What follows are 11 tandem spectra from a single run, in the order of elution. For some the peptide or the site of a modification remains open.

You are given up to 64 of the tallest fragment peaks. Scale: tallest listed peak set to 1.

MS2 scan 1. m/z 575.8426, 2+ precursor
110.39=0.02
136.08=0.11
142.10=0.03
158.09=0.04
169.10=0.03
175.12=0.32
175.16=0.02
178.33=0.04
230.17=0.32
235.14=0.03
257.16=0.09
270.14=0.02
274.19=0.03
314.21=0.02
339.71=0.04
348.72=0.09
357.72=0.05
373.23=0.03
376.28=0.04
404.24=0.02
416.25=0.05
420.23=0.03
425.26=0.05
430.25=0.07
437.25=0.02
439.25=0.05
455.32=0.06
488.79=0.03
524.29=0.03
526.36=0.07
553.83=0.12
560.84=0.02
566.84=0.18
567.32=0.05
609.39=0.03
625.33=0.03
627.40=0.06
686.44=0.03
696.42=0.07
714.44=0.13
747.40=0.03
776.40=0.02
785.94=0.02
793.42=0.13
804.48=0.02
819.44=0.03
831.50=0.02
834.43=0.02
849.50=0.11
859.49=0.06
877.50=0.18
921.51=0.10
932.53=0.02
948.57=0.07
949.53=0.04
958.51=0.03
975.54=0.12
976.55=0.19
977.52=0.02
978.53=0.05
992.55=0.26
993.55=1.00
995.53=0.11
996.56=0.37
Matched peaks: 136.08 [Imm-Y] | 158.09 [y_1-NH3] | 175.12 [y_1] | 230.17 [whole tag] | 257.16 [y_2-NH3] | 270.14 [internal PAT] | 274.19 [y_2] | 314.21 [b_4++] | 348.72 [b_5-H2O++] | 357.72 [b_5++] | 420.23 [y_3-NH3] | 430.25 [b_6-H2O++] | 437.25 [y_3] | 439.25 [b_6++] | 455.32 [b_2] | 488.79 [b_7++] | 524.29 [y_4] | 526.36 [b_3] | 566.84 [parent-H2O++] | 609.39 [b_4-H2O] | 625.33 [y_5] | 627.40 [b_4] | 686.44 [a_5] | 714.44 [b_5] | 776.40 [y_7-NH3] | 793.42 [y_7] | 849.50 [a_6] | 859.49 [b_6-H2O] | 877.50 [b_6]
Assignment: [+229.1629]-KPATSYVR
Assignment confidence: 0.75
Other possibilities: K[+229.1629]PATSYVR (confidence 0.15)

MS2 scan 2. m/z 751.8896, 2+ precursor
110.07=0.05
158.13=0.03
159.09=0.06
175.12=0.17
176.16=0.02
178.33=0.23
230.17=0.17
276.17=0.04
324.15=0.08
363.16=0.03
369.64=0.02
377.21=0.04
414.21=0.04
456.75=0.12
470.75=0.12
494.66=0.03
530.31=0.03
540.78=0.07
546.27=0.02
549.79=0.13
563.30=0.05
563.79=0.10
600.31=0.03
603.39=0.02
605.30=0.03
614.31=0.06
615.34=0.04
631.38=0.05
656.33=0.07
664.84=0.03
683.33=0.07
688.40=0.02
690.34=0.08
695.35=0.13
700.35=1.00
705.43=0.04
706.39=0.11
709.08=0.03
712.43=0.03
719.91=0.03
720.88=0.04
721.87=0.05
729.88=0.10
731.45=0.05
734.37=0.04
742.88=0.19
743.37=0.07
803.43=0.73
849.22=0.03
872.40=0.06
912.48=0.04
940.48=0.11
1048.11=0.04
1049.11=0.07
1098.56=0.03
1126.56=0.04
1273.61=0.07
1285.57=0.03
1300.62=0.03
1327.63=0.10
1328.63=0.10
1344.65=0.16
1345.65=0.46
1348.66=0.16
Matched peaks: 110.07 [Imm-H] | 159.09 [Imm-W] | 175.12 [y_1] | 230.17 [whole tag] | 276.17 [y_2] | 324.15 [internal HW] | 377.21 [y_3] | 470.75 [b_6++] | 530.31 [internal K[+229.1629]GD] | 546.27 [y_4-NH3] | 563.30 [y_4] | 563.79 [b_7++] | 603.39 [a_3] | 605.30 [b_8-H2O++] | 614.31 [b_8++] | 615.34 [y_8++] | 631.38 [b_3] | 656.33 [b_9-NH3++] | 664.84 [b_9++] | 683.33 [y_5-NH3] | 688.40 [b_4] | 690.34 [internal C[+57.0215]K[+229.1629]GD] | 695.35 [y_9++] | 700.35 [y_5] | 742.88 [parent-H2O++] | 743.37 [parent-NH3++] | 803.43 [b_5] | 872.40 [y_7] | 940.48 [b_6] | 1126.56 [b_7]
Assignment: IC[+57.0215]K[+229.1629]GDHWTTR
Assignment confidence: 0.99

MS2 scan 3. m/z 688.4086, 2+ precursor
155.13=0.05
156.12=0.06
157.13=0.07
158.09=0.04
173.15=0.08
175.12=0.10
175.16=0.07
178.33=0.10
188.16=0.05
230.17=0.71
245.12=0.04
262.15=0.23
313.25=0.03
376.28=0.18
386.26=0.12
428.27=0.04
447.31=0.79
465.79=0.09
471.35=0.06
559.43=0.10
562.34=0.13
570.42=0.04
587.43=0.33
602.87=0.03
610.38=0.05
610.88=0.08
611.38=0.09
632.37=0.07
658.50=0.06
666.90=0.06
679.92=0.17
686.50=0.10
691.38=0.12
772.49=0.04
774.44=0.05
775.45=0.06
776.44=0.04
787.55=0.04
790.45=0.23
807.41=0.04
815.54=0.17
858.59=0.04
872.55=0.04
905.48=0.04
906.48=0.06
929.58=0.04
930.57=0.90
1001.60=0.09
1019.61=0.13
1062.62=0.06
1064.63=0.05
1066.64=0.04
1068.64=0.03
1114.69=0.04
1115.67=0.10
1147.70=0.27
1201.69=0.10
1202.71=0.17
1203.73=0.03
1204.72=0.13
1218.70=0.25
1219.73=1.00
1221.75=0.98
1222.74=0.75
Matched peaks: 158.09 [y_1-NH3] | 175.12 [y_1] | 230.17 [whole tag] | 245.12 [y_2-NH3] | 262.15 [y_2] | 471.35 [b_2] | 570.42 [b_3] | 872.55 [b_6] | 905.48 [y_8] | 1114.69 [b_8] | 1201.69 [b_9]
Assignment: IK[+229.1629]VSNTLESR
Assignment confidence: 0.65

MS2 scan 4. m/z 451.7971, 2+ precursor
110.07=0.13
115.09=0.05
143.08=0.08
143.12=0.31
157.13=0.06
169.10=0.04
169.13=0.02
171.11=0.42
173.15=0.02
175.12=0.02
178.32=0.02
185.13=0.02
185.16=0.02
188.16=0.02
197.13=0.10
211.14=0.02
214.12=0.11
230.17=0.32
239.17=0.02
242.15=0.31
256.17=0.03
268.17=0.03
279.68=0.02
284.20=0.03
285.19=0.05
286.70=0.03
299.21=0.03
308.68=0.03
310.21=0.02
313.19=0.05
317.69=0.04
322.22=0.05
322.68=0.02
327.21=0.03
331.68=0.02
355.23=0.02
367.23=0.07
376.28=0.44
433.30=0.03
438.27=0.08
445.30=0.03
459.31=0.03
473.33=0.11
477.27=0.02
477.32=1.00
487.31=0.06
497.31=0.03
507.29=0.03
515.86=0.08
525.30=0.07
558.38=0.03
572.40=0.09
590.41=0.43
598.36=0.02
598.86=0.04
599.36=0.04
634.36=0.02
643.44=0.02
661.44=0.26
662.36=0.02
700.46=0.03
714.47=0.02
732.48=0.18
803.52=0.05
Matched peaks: 115.09 [internal AA-CO] | 143.08 [internal AA] | 143.12 [a_2] | 157.13 [internal AL-CO] | 171.11 [b_2] | 185.13 [internal AL] | 214.12 [internal AAA] | 230.17 [whole tag] | 242.15 [b_3] | 256.17 [internal AAL] | 285.19 [a_4] | 313.19 [b_4] | 322.22 [y_4-H2O++] | 327.21 [internal AAAL] | 376.28 [y_1] | 459.31 [y_2-H2O] | 477.32 [y_2] | 572.40 [y_3-H2O] | 590.41 [y_3] | 643.44 [y_4-H2O] | 661.44 [y_4] | 714.47 [y_5-H2O] | 732.48 [y_5] | 803.52 [y_6]
Assignment: VAAALTK[+229.1629]
Assignment confidence: 0.85
Other possibilities: VAAAITK[+229.1629] (confidence 0.15)

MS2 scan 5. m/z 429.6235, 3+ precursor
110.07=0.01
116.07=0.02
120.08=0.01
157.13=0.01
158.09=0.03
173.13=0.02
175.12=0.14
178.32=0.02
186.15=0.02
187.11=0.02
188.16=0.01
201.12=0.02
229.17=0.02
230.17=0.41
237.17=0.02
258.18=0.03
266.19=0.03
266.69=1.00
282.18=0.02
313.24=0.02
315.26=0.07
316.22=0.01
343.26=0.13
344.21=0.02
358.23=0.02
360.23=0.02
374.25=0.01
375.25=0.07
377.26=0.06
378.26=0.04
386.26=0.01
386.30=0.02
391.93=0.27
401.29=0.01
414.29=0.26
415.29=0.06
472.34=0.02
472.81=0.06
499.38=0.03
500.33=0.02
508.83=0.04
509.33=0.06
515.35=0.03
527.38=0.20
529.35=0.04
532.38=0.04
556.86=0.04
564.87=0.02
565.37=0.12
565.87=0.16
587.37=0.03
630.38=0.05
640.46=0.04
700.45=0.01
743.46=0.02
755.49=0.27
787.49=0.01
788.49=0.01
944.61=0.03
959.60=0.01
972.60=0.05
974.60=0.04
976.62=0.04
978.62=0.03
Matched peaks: 230.17 [whole tag] | 258.18 [y_2-NH3++] | 266.69 [y_2++] | 315.26 [a_1] | 343.26 [b_1] | 386.30 [a_2] | 414.29 [b_2] | 472.81 [y_6++] | 499.38 [a_3] | 515.35 [y_2-NH3] | 527.38 [b_3] | 532.38 [y_2] | 630.38 [y_3-NH3] | 640.46 [b_4] | 743.46 [y_4-NH3] | 755.49 [b_5] | 944.61 [y_6]
Assignment: [+229.1629]-LALIN[+0.9840]RK[+229.1629]
Assignment confidence: 0.95

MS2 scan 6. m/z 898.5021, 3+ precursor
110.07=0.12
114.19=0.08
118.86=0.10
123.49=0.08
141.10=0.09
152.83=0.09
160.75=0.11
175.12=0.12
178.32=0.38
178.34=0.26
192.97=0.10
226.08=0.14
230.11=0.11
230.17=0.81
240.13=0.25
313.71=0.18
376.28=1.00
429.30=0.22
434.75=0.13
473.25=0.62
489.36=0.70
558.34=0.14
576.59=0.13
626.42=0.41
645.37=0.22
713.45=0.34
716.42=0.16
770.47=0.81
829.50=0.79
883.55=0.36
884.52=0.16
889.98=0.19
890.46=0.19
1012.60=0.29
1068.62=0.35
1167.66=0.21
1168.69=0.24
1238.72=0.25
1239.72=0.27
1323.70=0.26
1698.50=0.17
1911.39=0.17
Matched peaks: 110.07 [Imm-H] | 230.17 [whole tag] | 240.13 [internal PAA] | 313.71 [y_3++] | 376.28 [y_1] | 429.30 [internal AK[+229.1629]] | 489.36 [y_2] | 558.34 [internal EAK[+229.1629]] | 626.42 [y_3] | 645.37 [internal SEAK[+229.1629]] | 713.45 [y_4] | 770.47 [y_5] | 829.50 [b_6] | 883.55 [y_6] | 1012.60 [y_7] | 1068.62 [b_9] | 1238.72 [b_11] | 1239.72 [b_11 iso1]
Assignment: LASEAK[+229.1629]PAAVAAENEEIGSHIK[+229.1629]
Assignment confidence: 0.90

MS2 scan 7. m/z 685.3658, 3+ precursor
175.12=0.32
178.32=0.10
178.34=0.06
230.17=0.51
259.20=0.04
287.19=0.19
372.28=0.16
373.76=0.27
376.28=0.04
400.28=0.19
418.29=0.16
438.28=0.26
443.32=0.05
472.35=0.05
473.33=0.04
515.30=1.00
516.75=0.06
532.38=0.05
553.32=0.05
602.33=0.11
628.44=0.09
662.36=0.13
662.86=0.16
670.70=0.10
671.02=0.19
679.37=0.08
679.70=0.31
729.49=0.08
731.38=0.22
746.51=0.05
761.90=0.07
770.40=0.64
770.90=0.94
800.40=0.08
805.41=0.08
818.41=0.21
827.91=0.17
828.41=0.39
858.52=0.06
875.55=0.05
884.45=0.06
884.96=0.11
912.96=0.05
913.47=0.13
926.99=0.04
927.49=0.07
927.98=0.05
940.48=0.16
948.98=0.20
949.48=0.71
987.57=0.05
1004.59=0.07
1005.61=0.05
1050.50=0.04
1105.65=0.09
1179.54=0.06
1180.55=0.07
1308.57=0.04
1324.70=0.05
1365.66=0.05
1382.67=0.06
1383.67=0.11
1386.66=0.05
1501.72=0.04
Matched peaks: 175.12 [y_1] | 230.17 [whole tag] | 259.20 [a_1] | 287.19 [b_1] | 372.28 [a_2] | 373.76 [y_4++] | 400.28 [b_2] | 438.28 [y_5++] | 515.30 [b_3] | 532.38 [y_2] | 553.32 [y_7++] | 602.33 [b_4] | 628.44 [y_3-NH3] | 662.36 [y_9++] | 662.86 [y_9++ iso1] | 679.37 [parent-H2O+++] | 679.70 [parent-NH3+++] | 729.49 [y_4-NH3] | 731.38 [b_5] | 746.51 [y_4] | 761.90 [y_11-NH3++] | 770.40 [y_11++] | 770.90 [y_11++ iso1] | 800.40 [b_6-H2O] | 818.41 [b_6] | 827.91 [y_12++] | 858.52 [y_5-NH3] | 875.55 [y_5] | 884.45 [y_13++] | 884.96 [y_13++ iso1] | 940.48 [b_13++] | 987.57 [y_6-NH3] | 1004.59 [y_6] | 1050.50 [b_8] | 1105.65 [y_7] | 1179.54 [b_9] | 1180.55 [b_9 iso1] | 1308.57 [b_10]
Assignment: [+229.1629]-GLN[+0.9840]SESMTEETLK[+229.1629]R
Assignment confidence: 0.99

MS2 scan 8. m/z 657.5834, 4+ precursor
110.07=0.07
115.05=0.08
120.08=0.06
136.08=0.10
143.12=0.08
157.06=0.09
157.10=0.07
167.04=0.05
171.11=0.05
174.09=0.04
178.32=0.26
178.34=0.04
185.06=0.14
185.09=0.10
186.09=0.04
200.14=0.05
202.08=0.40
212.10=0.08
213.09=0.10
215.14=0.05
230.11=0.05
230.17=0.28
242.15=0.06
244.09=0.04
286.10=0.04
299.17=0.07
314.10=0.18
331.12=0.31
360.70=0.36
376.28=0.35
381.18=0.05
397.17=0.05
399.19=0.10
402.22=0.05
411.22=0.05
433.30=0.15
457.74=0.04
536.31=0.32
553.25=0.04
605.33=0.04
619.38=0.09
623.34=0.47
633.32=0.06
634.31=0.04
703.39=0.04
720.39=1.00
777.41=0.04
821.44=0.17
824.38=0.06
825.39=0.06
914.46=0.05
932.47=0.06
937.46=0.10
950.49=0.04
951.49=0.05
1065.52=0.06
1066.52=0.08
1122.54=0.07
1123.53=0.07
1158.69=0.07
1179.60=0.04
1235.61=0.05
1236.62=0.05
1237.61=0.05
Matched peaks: 110.07 [Imm-H] | 143.12 [internal LG-CO] | 157.10 [internal VG] | 171.11 [internal LG] | 174.09 [a_2] | 185.06 [b_2-NH3] | 185.09 [internal PS] | 186.09 [internal QG] | 202.08 [b_2] | 212.10 [internal QT-H2O] | 230.11 [internal QT] | 230.17 [whole tag] | 242.15 [internal LQ] | 244.09 [internal NE] | 299.17 [internal LQG] | 314.10 [b_3-NH3] | 331.12 [b_3] | 360.70 [y_4++] | 376.28 [y_1] | 402.22 [y_5-H2O++] | 411.22 [y_5++] | 536.31 [y_2] | 605.33 [y_3-H2O] | 623.34 [y_3] | 720.39 [y_4] | 821.44 [y_5] | 932.47 [y_6-NH3]
Assignment: SNELGDVGVHC[+57.0215]VLQGLQTPSC[+57.0215]K[+229.1629]
Assignment confidence: 0.90

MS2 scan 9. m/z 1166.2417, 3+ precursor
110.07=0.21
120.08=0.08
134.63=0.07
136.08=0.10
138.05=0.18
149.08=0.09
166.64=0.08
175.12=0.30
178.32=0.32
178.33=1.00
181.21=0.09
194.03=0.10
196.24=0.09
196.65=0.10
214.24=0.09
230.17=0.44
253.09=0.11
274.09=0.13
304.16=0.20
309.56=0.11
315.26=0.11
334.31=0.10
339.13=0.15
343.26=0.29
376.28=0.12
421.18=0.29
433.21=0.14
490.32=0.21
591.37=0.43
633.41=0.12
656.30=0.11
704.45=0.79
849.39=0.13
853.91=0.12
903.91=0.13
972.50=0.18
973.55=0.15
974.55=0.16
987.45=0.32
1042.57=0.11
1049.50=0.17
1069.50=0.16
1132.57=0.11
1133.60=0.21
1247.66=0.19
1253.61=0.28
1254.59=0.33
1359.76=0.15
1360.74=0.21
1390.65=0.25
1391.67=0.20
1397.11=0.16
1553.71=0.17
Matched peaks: 110.07 [Imm-H] | 120.08 [Imm-F] | 136.08 [Imm-Y] | 175.12 [y_1] | 230.17 [whole tag] | 253.09 [internal HD] | 304.16 [y_2] | 315.26 [a_1] | 343.26 [b_1] | 421.18 [internal PAHD] | 433.21 [y_3] | 490.32 [b_2] | 591.37 [b_3] | 656.30 [internal PGDC[+57.0215]LI] | 704.45 [b_4] | 849.39 [y_7] | 973.55 [b_7] | 974.55 [b_7 iso1] | 987.45 [y_17++] | 1049.50 [y_9] | 1133.60 [b_8] | 1253.61 [y_11] | 1359.76 [b_10] | 1390.65 [y_12] | 1553.71 [y_13]
Assignment: [+229.1629]-IFTLPGDC[+57.0215]LIYPAHDYHGFTVSTVEEER with an M+1 precursor
Assignment confidence: 0.99

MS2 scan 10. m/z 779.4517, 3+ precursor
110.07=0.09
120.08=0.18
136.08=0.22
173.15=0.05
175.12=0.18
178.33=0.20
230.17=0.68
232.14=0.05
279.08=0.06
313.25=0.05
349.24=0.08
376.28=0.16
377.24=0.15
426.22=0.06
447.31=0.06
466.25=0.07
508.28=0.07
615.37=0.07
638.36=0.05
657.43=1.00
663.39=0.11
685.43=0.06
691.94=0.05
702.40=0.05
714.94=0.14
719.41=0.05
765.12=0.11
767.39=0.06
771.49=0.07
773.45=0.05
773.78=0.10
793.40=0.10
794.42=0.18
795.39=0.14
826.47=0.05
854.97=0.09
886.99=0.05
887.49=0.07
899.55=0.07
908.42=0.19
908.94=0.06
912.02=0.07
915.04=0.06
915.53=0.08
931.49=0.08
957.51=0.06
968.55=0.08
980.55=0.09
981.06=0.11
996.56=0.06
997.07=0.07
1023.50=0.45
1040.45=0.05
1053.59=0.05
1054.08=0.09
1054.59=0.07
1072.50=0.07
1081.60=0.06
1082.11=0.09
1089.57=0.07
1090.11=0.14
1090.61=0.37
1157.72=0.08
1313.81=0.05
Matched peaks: 120.08 [Imm-F] | 175.12 [y_1] | 230.17 [whole tag] | 232.14 [y_2] | 349.24 [a_1] | 377.24 [b_1] | 508.28 [b_2] | 657.43 [y_11++] | 685.43 [y_7] | 714.94 [y_12++] | 771.49 [y_13++] | 773.45 [parent-H2O+++] | 773.78 [parent-NH3+++] | 795.39 [b_5] | 826.47 [b_11++] | 854.97 [b_12++] | 915.04 [y_16++] | 980.55 [y_17++] | 996.56 [b_15++] | 1023.50 [b_7] | 1081.60 [b_17++] | 1082.11 [b_17++ iso1]
Assignment: [+229.1629]-FMGTELN[+0.9840]GK[+229.1629]TLGILGLGR
Assignment confidence: 0.99

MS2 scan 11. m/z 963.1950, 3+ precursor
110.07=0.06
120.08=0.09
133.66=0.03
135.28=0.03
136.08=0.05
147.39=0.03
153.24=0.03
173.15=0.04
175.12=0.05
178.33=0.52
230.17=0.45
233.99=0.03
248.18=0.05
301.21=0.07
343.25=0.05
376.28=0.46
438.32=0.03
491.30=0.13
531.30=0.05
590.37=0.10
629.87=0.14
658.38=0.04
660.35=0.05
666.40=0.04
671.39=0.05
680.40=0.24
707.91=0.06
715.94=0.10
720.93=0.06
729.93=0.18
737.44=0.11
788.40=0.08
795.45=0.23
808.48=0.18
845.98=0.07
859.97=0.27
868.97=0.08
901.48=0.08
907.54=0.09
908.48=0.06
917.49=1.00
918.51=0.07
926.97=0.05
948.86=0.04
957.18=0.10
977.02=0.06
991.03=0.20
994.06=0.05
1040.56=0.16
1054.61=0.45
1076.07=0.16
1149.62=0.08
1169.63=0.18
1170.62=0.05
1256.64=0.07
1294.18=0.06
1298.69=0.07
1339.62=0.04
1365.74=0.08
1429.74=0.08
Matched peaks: 120.08 [Imm-F] | 230.17 [whole tag] | 301.21 [b_1] | 376.28 [y_1] | 491.30 [y_2] | 531.30 [b_3] | 590.37 [y_3] | 629.87 [b_7++] | 660.35 [b_4] | 671.39 [b_8-H2O++] | 680.40 [b_8++] | 720.93 [b_9-H2O++] | 729.93 [b_9++] | 737.44 [y_4] | 788.40 [b_5] | 795.45 [b_10++] | 808.48 [y_5] | 859.97 [b_11++] | 901.48 [b_6] | 907.54 [y_6] | 908.48 [b_12-H2O++] | 917.49 [b_12++] | 957.18 [parent-H2O+++] | 991.03 [b_13++] | 994.06 [y_13++] | 1040.56 [b_14++] | 1054.61 [y_7] | 1076.07 [b_15++] | 1149.62 [b_16++] | 1169.63 [y_8] | 1170.62 [y_16-NH3++] | 1256.64 [b_18++] | 1294.18 [y_18++] | 1298.69 [y_9] | 1429.74 [y_10]
Assignment: [+229.1629]-ATEEQLK[+229.1629]TVMEN[+0.9840]FVAFVDK[+229.1629]
Assignment confidence: 0.99

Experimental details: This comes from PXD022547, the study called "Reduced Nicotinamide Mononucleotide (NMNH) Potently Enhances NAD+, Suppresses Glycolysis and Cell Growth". The sample originates from Homo sapiens. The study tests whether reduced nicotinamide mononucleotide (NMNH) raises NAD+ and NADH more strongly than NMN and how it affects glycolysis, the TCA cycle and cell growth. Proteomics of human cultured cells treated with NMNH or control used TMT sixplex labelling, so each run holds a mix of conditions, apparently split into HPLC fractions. Experimental condition: material: cultured cells. Protein cleavage by trypsin. MS instrument: Orbitrap Fusion Lumos | fragmentation: HCD.